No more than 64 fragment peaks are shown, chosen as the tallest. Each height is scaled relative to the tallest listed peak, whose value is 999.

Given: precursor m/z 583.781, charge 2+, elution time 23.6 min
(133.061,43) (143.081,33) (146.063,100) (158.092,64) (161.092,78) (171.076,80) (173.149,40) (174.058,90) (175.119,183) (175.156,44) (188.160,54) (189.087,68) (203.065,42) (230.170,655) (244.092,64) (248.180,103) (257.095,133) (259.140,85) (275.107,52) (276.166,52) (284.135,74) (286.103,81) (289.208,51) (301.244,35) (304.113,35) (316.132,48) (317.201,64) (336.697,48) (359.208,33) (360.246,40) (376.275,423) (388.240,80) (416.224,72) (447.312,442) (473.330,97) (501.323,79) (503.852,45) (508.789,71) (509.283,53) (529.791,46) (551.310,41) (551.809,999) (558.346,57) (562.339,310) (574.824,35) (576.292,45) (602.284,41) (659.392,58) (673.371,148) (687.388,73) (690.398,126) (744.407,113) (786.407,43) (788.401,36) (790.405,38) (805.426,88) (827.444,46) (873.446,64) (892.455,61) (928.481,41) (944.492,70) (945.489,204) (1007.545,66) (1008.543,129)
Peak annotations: 376.275 y1, 447.312 y2, 562.339 y3, 690.398 y4, 805.426 y5, 892.455 y6, 174.058 b1, 275.107 b2, 673.371 y4-NH3, 336.697 y4-H2O++, 788.401 y5-NH3, 257.095 b2-H2O, 146.063 a1, 286.103 internal TSD-H2O, 304.113 internal TSD, 230.170 intact tag
Candidate sequences: {"[+42.0106]-MTSDQDAK[+229.1629]": "near certain, 99%"}
Calculated mass: 1165.5488 Da
Matched intensity: 41%
Cleavages seen: 7 of 7
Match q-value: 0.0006
Protein's organism: Homo sapiens
Neutral mass: 1165.547 Da
Residues the ladder does not order: none

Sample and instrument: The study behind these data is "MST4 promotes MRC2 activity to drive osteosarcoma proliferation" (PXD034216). The biological source of the sample is Homo sapiens. Sample details: strain: SaOS-2; material: osteosarcoma cells; tmt mix: MST4 overexpression and empty vector control, three replicates each. Protein digestion was performed with trypsin. For these measurements the instrument was Orbitrap Fusion and fragmentation was done by HCD.